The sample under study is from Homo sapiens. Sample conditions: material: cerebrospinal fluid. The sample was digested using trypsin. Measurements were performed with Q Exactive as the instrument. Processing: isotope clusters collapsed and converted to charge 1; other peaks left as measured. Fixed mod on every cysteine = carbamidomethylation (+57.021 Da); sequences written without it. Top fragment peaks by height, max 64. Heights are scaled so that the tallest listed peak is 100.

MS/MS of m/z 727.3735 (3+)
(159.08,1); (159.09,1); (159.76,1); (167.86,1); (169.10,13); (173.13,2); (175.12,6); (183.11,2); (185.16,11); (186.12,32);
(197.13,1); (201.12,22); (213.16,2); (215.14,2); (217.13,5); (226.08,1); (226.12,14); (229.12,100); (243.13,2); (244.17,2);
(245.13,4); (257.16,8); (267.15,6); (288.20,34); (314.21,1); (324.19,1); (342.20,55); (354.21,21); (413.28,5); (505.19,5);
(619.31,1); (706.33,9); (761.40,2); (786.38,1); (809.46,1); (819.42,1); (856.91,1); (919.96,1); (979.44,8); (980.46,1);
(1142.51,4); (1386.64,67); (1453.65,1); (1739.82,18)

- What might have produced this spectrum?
  VELVPAGKPFYCLSSEDLR
Reliability: 99%
Also possible: n/a

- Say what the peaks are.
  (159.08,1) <unassigned>; (159.09,1) <unassigned>; (159.76,1) <unassigned>; (167.86,1) <unassigned>; (169.10,13) <internal PA>; (173.13,2) <unassigned>; (175.12,6) <y1>; (183.11,2) <unassigned>; (185.16,11) <internal LV-CO>; (186.12,32) <internal GK>;
(197.13,1) <internal VP>; (201.12,22) <a2>; (213.16,2) <internal LV>; (215.14,2) <internal EL-CO>; (217.13,5) <internal PF-CO>; (226.08,1) <unassigned>; (226.12,14) <internal PAG>; (229.12,100) <b2>; (243.13,2) <internal EL>; (244.17,2) <unassigned>;
(245.13,4) <internal PF>; (257.16,8) <internal AGK>; (267.15,6) <unassigned>; (288.20,34) <y2>; (314.21,1) <a3>; (324.19,1) <b3-H2O>; (342.20,55) <b3>; (354.21,21) <internal PAGK>; (413.28,5) <unassigned>; (505.19,5) <unassigned>;
(619.31,1) <y5>; (706.33,9) <y6>; (761.40,2) <unassigned>; (786.38,1) <y13²⁺>; (809.46,1) <unassigned>; (819.42,1) <y7>; (856.91,1) <unassigned>; (919.96,1) <y16²⁺>; (979.44,8) <y8>; (980.46,1) <unassigned>;
(1142.51,4) <y9>; (1386.64,67) <y11>; (1453.65,1) <unassigned>; (1739.82,18) <y15>

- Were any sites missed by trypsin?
  No site was missed.

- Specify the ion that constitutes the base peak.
  That peak, m/z 229.12, is b2: the first 2 residues (VE), charge 1+.